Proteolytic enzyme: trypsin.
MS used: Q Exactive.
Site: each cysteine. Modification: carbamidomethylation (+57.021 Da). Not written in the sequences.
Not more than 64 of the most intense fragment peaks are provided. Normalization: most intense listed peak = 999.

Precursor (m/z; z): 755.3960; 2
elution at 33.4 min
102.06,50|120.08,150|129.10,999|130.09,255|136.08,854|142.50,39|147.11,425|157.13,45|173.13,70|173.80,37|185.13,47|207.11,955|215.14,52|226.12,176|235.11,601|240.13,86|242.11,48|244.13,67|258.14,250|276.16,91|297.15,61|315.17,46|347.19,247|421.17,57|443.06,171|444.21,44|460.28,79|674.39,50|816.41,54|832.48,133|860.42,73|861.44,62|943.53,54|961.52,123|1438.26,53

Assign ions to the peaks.
- 102.06: imm(E)
- 129.10: y1-H2O
- 130.09: y1-NH3
- 136.08: imm(Y)
- 147.11: y1
- 157.13: internal LA-CO
- 185.13: internal LA
- 207.11: a2
- 215.14: internal TL
- 235.11: b2
- 244.13: internal DK
- 258.14: y2-H2O
- 276.16: y2
- 315.17: internal ADK
- 347.19: y3
- 421.17: b4
- 444.21: internal ADKE
- 460.28: y4
- 832.48: y8
- 961.52: y9

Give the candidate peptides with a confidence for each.
AYADKEGTTLLAEK, 0.99

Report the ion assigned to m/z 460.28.
The peak at m/z 460.28 is y4: the last 4 residues (LAEK), charge 1+.

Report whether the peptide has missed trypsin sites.
1 missed, following K5.

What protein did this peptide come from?
Ig-like domain-containing protein (FUT82_04270, A0AAE6IS66, Treponema phagedenis), residues 198 to 211 (not unique: other genes encoding it, 2).